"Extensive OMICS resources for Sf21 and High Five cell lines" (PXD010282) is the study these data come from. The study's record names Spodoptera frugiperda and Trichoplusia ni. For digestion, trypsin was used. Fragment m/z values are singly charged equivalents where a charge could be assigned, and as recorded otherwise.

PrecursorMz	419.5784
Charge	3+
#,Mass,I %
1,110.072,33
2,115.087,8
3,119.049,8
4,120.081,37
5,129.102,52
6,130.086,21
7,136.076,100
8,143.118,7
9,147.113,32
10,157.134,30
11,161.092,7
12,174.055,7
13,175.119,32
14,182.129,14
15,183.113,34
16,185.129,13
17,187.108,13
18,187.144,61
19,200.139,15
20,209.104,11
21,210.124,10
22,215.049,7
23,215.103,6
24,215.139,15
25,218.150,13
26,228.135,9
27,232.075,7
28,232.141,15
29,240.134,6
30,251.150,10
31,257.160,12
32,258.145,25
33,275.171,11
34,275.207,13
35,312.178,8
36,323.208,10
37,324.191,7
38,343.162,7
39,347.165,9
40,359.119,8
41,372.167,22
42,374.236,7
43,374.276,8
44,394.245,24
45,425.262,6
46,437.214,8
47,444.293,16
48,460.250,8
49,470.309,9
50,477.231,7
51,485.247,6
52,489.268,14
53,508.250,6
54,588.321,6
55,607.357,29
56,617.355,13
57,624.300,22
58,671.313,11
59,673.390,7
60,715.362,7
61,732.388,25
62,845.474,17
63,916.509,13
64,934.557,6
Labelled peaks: 129.102 -> y1-H2O, 130.086 -> y1-NH3, 147.113 -> y1, 200.139 -> a2, 210.124 -> b2-H2O, 228.135 -> b2, 275.207 -> y2, 323.208 -> b3-H2O, 324.191 -> b3-NH3, 343.162 -> LDN internal, 359.119 -> DNE internal, 374.276 -> y3, 394.245 -> b4-H2O, 715.362 -> y6-NH3, 732.388 -> y6, 845.474 -> y7, 916.509 -> y8
Best candidate: QVLALDNEVKK (almost certain, 99%)
Monoisotopic mass: 1255.7136 Da | Mass error: -0.2 ppm | Share of listed intensity explained: 27% | Bonds covered: 7 of 10 | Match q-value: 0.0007 | Residues the ladder does not order: Q1-V2, D6-E8